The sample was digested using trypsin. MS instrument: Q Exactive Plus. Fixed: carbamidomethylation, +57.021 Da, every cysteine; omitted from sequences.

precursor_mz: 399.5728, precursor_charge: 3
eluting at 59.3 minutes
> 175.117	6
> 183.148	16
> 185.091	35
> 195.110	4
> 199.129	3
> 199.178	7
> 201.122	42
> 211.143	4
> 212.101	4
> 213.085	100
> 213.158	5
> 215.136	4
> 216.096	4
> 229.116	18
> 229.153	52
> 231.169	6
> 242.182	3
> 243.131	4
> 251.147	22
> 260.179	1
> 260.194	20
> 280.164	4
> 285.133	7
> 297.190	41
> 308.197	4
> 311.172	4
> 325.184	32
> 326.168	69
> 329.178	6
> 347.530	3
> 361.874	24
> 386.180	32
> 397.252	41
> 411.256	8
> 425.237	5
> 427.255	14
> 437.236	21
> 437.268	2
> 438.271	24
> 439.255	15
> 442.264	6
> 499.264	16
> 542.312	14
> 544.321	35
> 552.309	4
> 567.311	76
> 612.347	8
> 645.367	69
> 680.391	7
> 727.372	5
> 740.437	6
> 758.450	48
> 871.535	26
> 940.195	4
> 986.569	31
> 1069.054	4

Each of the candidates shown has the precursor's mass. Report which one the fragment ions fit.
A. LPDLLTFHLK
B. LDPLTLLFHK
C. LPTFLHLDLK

It is A, LPDLLTFHLK. Compare the matched b and y ions: 12 for A, 7 for B and 4 for C.

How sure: 0.99
Interpreted peaks:
| m/z | ion |
|---|---|
| 326.168 | b3 |
| 645.367 | y5 |
| 758.450 | y6 |
| 397.252 | y3 |
| 544.321 | y4 |
| 386.180 | TFH internal |
| 986.569 | y8 |
| 871.535 | y7 |
| 361.874 | y9(3+) |
| 260.194 | y2 |
| 183.148 | a2 |
| 499.264 | LTFH internal |
| 439.255 | b4 |
| 542.312 | y9(2+) |
| 411.256 | a4 |
| 740.437 | y6-H2O |
| 211.143 | b2 |
| 242.182 | y2-H2O |
| 199.129 | y3(2+) |